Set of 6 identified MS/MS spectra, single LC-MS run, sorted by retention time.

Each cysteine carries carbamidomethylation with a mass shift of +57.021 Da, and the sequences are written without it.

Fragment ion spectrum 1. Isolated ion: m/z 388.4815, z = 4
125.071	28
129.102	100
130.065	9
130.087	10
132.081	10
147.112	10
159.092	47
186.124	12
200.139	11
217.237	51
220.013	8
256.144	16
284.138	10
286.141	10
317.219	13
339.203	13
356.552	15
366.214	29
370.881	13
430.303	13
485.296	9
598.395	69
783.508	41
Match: KAPSTPWGKPALGLK - 0.99
Marked peaks:
y1-H2O	129.102
y1-NH3	130.087
y1	147.112
W immonium	159.092
internal GK	186.124
b2	200.139
internal PW-CO	256.144
internal PW	284.138
internal PST	286.141
y3	317.219
internal PALG	339.203
b4-H2O	366.214
y4	430.303
y9 2+	485.296
y6	598.395
y8	783.508

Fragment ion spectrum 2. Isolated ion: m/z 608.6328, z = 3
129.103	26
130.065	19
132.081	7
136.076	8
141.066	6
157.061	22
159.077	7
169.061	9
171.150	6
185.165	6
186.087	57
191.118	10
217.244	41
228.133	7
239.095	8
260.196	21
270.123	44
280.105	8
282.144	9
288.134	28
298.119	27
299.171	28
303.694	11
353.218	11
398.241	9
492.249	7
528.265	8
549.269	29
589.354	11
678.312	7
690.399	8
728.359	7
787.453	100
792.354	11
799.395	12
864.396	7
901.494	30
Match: ANLVVSETFANEGPTM(+15.99)K - 0.90
Marked peaks:
y1-H2O	129.103
b2-NH3	169.061
b2	186.087
b3-NH3	282.144
b3	299.171
b4	398.241
y4	492.249
y5	549.269
y6	678.312
y7-CH4SO	728.359
y7	792.354
y8-CH4SO	799.395

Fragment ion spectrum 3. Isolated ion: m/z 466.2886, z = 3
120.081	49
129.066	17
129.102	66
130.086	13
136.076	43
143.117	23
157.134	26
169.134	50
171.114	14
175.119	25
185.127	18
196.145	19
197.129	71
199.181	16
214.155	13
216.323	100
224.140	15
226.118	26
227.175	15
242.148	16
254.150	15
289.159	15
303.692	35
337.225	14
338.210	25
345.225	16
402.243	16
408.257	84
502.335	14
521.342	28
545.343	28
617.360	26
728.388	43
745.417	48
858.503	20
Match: QILALLQDLNKK - 0.90
Marked peaks:
y1-H2O	129.102
y1-NH3	130.086
a2	214.155
b2-H2O	224.140
b2	242.148
b3-H2O	337.225
b3-NH3	338.210
b4-H2O	408.257
y4	502.335
b5-H2O	521.342
y5	617.360
y6-NH3	728.388
y6	745.417
y7	858.503

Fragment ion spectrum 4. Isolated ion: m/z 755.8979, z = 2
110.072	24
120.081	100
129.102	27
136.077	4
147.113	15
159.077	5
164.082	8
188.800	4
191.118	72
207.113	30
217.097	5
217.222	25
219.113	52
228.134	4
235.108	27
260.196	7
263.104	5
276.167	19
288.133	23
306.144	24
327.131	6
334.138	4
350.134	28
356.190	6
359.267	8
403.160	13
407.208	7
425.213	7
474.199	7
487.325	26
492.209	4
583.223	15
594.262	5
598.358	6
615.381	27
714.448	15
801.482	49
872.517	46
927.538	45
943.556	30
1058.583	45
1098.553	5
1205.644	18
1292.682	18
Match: AFSFDAASVQGAVIK - 0.99
Marked peaks:
F immonium	120.081
y1-H2O	129.102
y1	147.113
internal AS	159.077
a2	191.118
internal FS-CO	207.113
internal FS-H2O	217.097
b2	219.113
internal VQ	228.134
internal FS	235.108
y2	260.196
internal FD	263.104
b3-H2O	288.133
b3	306.144
internal FDA	334.138
internal SFD	350.134
internal VQGA	356.190
y3	359.267
y5	487.325
y6-NH3	598.358
y6	615.381
y7	714.448
y8	801.482
y9	872.517
y10	943.556
y11	1058.583
y12	1205.644
y13	1292.682

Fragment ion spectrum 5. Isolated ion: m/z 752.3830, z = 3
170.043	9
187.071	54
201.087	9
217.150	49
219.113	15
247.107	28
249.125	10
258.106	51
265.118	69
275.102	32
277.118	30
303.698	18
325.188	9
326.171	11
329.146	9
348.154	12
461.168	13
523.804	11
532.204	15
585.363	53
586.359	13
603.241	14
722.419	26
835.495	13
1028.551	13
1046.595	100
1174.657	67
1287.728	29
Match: EYGEAAAFEIGAPNLHPDLIK - 0.90
Marked peaks:
internal GE	187.071
internal EA	201.087
internal AF	219.113
internal FE-CO	249.125
internal GEA	258.106
a2	265.118
b2-H2O	275.102
internal FE	277.118
internal PNL	325.188
internal PDL	326.171
internal GEAA	329.146
internal AFE	348.154
b4-H2O	461.168
y9 2+	523.804
b5-H2O	532.204
y5	585.363
b6-H2O	603.241
y6	722.419
y7	835.495
y9	1046.595
y11	1174.657
y12	1287.728

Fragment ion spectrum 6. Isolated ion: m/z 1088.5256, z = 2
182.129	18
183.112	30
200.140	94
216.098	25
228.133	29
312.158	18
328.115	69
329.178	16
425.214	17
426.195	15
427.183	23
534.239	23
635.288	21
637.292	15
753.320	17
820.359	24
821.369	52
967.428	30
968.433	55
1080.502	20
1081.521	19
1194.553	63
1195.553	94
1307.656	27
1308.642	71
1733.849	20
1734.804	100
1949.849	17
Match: QVTNPDDVINLFNATEEEK - 0.99
Marked peaks:
a2	200.140
internal TN	216.098
b2	228.133
b3-NH3	312.158
internal PDD	328.115
b3	329.178
b4-H2O	425.214
b4-NH3	426.195
internal PDDV	427.183
y4	534.239
y5	635.288
b6-H2O	637.292
b7-NH3	753.320
y7	820.359
y8	967.428
y9	1080.502
y10	1194.553
y11	1307.656
y15	1733.849

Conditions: Source species: Streptococcus mutans serotype C. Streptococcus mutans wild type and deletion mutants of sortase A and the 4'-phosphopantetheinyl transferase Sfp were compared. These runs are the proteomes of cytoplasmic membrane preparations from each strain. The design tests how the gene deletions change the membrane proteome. Sample conditions: material: cytoplasmic membrane; medium: Terleckyj defined medium; genotype: sfp deletion. Enzyme used for proteolysis: trypsin. The peptides were measured on Q Exactive HF.